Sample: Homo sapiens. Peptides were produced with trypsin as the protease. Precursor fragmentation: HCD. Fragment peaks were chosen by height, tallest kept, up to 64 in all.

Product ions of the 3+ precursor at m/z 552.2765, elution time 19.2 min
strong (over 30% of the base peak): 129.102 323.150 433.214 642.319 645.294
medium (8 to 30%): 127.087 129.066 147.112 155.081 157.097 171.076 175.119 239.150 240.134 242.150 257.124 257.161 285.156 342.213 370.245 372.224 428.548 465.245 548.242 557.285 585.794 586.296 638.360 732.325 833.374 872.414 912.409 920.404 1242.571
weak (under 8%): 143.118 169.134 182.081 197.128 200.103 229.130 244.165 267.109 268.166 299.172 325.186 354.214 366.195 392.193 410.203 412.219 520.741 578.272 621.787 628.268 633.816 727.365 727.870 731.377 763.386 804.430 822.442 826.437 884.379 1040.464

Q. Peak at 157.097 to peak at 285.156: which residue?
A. The step is 128.059; glutamine (Q) has residue mass 128.059 and matches it.

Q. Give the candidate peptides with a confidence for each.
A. GVQKPAGPSTSPDGNSR - 99%

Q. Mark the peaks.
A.
127.087: internal GP-CO
129.066: internal AG
129.102: a2
155.081: internal GP
157.097: b2
175.119: y1
257.161: a3
285.156: b3
323.150: y6^2
354.214: internal QKP
410.203: internal PAGPS
433.214: y4
548.242: y5
621.787: y13^2
628.268: y6-NH3
638.360: b7
645.294: y6
732.325: y7
804.430: b9-H2O
822.442: b9
833.374: y8
920.404: y9
1242.571: y13

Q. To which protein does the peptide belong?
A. Inactive tyrosine-protein kinase PRAG1 (PRAG1, Q86YV5), residues 138 to 154.

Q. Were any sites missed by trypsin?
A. Missed sites: 0.

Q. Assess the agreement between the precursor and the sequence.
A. The theoretical value, m/z 552.2763, yields a relative error of +0.4 ppm.